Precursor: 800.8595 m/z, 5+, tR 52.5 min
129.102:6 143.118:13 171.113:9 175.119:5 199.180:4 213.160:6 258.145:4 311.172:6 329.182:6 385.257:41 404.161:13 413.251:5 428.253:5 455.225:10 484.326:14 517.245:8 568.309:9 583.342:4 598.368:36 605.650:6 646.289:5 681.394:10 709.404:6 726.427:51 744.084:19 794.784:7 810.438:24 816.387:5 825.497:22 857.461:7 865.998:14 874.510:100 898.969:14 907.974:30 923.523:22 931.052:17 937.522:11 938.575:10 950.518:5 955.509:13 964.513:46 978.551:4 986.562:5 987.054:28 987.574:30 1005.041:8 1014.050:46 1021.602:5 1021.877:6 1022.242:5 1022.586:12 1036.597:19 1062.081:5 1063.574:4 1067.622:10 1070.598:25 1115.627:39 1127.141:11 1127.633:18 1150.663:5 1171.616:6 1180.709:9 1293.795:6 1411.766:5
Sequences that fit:
1) MSNAIEGLNKLKEVADTIVIIPNDKLLEIVQNVPLR [high]
Elemental formula: C178H307N47O54S
Mass error: +4.2 ppm
Intensity explained: 71%
Bonds covered: 20 of 35
Protein match: Cell division protein FtsZ (ftsZ, Q6LXB6)
Location: 168-203
Protein's organism: Methanococcus maripaludis
Neutral mass: 3999.261 Da
Annotated peaks:
129.102 6 none
143.118 13 int GL-CO
171.113 9 int GL
175.119 5 y1
199.180 4 none
213.160 6 int IV
258.145 4 int KE
311.172 6 int NVP
329.182 6 none
385.257 41 y3
404.161 13 b4
413.251 5 y7^2
428.253 5 int KEVA
455.225 10 int PNDK
484.326 14 y4
517.245 8 b5
568.309 9 int PNDKL
583.342 4 y15^3
598.368 36 y5
605.650 6 b17^3
646.289 5 b6
681.394 10 int PNDKLL
709.404 6 y6-NH3
726.427 51 y6
744.084 19 none
794.784 7 none
810.438 24 none
816.387 5 b8
825.497 22 y7
857.461 7 none
865.998 14 y15-NH3^2
874.510 100 y15^2
898.969 14 b17-H2O^2
907.974 30 b17^2
923.523 22 none
931.052 17 y16^2
937.522 11 none
938.575 10 y8
950.518 5 none
955.509 13 b18-H2O^2
964.513 46 b18^2
978.551 4 b27^3
986.562 5 none
987.054 28 none
987.574 30 none
1005.041 8 b19-H2O^2
1014.050 46 b19^2
1021.602 5 none
1021.877 6 none
1022.242 5 none
1022.586 12 none
1036.597 19 none
1062.081 5 b20-NH3^2
1063.574 4 none
1067.622 10 y9
1070.598 25 b20^2
1115.627 39 none
1127.141 11 b21^2
1127.633 18 b21^2 iso1
1150.663 5 none
1171.616 6 b11
1180.709 9 y10
1293.795 6 y11
1411.766 5 none

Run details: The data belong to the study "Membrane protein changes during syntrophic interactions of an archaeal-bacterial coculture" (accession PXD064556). Organisms in this study: Nitratidesulfovibrio vulgaris str. Hildenborough and Methanococcus maripaludis S2. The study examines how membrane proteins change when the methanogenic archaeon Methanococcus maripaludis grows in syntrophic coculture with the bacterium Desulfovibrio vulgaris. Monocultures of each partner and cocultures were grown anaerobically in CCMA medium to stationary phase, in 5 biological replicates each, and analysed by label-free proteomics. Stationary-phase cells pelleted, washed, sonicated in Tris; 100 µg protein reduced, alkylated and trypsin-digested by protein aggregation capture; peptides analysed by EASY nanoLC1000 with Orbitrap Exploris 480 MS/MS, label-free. Digestion protease: trypsin. Instrument: Orbitrap Exploris 480; fragmentation: HCD.